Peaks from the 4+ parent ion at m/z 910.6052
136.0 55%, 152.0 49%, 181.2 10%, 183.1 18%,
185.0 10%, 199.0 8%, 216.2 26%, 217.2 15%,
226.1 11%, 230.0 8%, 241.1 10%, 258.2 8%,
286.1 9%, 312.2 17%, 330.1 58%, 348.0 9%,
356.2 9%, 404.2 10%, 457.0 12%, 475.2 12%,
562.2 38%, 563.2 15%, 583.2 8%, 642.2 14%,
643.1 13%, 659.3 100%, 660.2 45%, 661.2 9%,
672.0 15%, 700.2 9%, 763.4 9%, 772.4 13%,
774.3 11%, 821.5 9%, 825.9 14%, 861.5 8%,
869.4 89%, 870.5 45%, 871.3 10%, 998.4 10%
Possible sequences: unassigned
Observed mass: 3638.392 Da

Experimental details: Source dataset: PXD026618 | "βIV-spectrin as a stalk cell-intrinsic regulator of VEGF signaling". The sample was taken from Mus musculus. The sample: material: endothelial cells; extract: phosphopeptide enrichment, TiO2. Mass spectrometer used: Orbitrap Fusion Lumos. Expect fragment mass errors of up to 0.5 m/z.